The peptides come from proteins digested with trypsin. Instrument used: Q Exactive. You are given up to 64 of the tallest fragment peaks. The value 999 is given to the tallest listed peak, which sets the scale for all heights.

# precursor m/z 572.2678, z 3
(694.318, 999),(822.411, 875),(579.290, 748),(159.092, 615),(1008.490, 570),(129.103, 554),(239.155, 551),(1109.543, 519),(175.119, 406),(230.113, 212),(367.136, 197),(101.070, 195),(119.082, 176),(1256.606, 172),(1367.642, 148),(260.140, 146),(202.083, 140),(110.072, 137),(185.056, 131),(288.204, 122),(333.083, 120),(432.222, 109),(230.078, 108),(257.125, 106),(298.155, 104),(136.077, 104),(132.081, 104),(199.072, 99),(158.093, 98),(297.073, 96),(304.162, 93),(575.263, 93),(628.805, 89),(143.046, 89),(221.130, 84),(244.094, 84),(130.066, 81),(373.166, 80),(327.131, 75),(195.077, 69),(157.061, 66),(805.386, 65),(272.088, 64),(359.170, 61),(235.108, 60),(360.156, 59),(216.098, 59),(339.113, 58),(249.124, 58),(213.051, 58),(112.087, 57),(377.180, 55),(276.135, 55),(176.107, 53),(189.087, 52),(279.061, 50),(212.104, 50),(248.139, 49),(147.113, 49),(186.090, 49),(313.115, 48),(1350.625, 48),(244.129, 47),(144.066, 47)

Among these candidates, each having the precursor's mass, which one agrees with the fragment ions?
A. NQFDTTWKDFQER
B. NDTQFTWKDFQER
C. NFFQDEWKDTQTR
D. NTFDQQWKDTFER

B, sequence NDTQFTWKDFQER. In terms of matched b and y ions, the counts are 8 for A, 11 for B, 1 for C and 4 for D.

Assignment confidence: 99%
Matched peaks: 175.119 is y1 +R, 304.162 is y2 +E, 432.222 is y3 +Q, 579.290 is y4 +F, 694.318 is y5 +D, 822.411 is y6 +K, 1008.490 is y7 +W, 1109.543 is y8 +T, 1256.606 is y9 +F, 628.805 is y9++, 230.078 is b2 +ND, 158.093 is y1-NH3, 805.386 is y6-NH3, 1367.642 is y10-NH3, 213.051 is b2-NH3, 313.115 is b3-H2O, 202.083 is a2, 212.104 is internal TQ-H2O, 221.130 is internal FT-CO, 230.113 is internal TQ, 244.129 is internal KD, 248.139 is internal QF-CO, 249.124 is internal FT, 276.135 is internal QF, 359.170 is internal TQF-H2O, 377.180 is internal TQF, 101.070 is immonium Q, 112.087 is immonium R-NH3, 159.092 is immonium W